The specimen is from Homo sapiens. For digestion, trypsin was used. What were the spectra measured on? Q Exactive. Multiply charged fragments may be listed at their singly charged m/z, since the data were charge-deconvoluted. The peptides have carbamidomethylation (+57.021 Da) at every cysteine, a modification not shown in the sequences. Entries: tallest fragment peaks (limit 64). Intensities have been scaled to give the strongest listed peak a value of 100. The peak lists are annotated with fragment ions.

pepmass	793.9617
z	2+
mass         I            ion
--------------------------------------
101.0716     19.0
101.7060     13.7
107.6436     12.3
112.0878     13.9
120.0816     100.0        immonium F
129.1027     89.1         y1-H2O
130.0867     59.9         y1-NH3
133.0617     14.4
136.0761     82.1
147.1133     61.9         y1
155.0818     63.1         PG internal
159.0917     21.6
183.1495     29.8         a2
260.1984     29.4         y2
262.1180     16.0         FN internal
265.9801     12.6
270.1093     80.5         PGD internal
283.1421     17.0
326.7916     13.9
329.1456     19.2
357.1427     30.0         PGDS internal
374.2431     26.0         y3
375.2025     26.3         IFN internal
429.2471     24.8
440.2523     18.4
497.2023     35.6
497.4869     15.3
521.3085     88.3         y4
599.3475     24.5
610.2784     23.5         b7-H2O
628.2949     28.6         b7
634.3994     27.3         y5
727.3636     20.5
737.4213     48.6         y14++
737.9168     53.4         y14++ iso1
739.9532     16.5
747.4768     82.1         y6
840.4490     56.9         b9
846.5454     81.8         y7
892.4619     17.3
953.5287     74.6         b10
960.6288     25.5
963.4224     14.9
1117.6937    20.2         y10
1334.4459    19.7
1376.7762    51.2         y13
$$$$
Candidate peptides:
#1 IPGDSGTLVIIFNLK	secure
Theoretical neutral mass: 1585.9079 Da
Mass error: +0.6 ppm
Bond coverage: 11 of 14
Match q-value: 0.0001
Source protein: ATPase MORC2 (MORC2, Q9Y6X9)
Organism: Homo sapiens
Order not shown by the fragments: G3-S5, G6-T7